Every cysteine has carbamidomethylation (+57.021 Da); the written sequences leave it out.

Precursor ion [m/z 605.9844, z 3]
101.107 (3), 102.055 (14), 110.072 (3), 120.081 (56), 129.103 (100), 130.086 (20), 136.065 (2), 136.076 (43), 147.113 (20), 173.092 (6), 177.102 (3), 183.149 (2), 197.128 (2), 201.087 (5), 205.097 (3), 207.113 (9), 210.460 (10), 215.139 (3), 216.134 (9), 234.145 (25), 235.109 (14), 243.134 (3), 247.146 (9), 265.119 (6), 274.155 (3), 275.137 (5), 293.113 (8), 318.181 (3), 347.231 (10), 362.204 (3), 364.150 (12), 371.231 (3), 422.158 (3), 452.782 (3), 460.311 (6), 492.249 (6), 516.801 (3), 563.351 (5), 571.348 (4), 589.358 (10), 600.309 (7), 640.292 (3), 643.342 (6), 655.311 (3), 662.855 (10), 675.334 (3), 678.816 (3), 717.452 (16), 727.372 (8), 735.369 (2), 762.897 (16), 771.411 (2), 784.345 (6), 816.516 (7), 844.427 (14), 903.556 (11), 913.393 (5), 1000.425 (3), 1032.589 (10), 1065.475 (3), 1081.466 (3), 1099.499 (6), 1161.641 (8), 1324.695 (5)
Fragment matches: 147.113 y1 +K, 234.145 y2 +S, 347.231 y3 +L, 460.311 y4 +I, 589.358 y5 +E, 717.452 y6 +K, 816.516 y7 +V, 903.556 y8 +S, 1032.589 y9 +E, 516.801 y9++, 1161.641 y10 +E, 1324.695 y11 +Y, 662.855 y11++, 727.372 y12++ +E, 762.897 y13++ +A, 844.427 y14++ +Y, 492.249 b4, 655.311 b5 +Y, 784.345 b6 +E, 913.393 b7 +E, 1000.425 b8 +S, 1099.499 b9 +V, 678.816 b11++ +KE, 735.369 b12++ +I, 129.103 y1-H2O, 130.086 y1-NH3, 216.134 y2-H2O, 571.348 y5-H2O, 274.155 b2-H2O, 275.137 b2-NH3, 101.107 a1, 600.309 parent-NH3+++, 173.092 int(AE-CO), 201.087 int(AE), 207.113 int(YA-CO), 215.139 int(EI-CO), 235.109 int(YA), 243.134 int(EI), 265.119 int(EY-CO), 293.113 int(EY), 364.150 int(YAE), 371.231 int(KEI), 422.158 int(EYE), 102.055 E immonium, 136.076 Y immonium
Peptide call: KYAEYEESVKEILSK (99%)
Molecular formula: C82H130N18O28 | Mass error: +0.6 ppm | Bonds covered: 14 of 14 | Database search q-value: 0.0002 | Protein: Methenyltetrahydrofolate cyclohydrolase (5,10-methenyltetrahydrofolate 5-hydrolase) (fchA, Q189R9) | Organism: Clostridioides difficile | Precursor neutral mass: 1814.931 Da

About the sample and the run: Sample from Clostridioides difficile 630. Sample conditions: strain: 630; material: spores; extract: total spore proteins, urea 8 M. Cleaved with trypsin. Instrument used: Q Exactive HF. Fragmentation used: HCD.